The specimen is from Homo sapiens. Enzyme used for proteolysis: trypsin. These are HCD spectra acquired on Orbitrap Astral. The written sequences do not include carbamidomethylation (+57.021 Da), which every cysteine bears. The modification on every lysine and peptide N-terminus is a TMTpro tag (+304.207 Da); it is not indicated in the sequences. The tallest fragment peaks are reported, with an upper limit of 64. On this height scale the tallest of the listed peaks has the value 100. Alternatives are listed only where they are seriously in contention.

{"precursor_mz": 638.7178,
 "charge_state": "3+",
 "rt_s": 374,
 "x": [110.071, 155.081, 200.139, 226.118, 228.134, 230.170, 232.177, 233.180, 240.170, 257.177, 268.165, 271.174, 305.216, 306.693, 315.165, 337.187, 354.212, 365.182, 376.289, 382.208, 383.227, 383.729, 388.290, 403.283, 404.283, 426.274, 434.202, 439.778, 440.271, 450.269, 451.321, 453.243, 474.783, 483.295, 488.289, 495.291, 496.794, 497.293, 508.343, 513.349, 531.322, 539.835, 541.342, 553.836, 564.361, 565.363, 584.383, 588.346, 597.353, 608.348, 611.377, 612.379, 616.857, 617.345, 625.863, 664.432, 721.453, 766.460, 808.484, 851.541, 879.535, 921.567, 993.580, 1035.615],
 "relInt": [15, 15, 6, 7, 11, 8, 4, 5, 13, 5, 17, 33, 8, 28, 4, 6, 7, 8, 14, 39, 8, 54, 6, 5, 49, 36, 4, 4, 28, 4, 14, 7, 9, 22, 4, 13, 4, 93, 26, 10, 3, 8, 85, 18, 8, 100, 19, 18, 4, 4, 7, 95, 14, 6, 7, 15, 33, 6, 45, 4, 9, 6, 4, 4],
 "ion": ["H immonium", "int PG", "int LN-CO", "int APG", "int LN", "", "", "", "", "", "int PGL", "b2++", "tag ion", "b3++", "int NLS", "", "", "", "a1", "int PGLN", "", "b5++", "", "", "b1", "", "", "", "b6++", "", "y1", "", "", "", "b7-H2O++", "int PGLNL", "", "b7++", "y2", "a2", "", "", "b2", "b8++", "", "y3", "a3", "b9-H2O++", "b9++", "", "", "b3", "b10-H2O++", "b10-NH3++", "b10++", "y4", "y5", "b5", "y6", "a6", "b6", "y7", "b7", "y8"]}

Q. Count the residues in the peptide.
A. Its length is 14 residues.

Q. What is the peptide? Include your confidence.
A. VHAPGLNLSGVGGK
Estimated probability: 99%

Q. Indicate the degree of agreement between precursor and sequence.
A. Compared with the calculated m/z (638.7187), the error amounts to -1.5 ppm.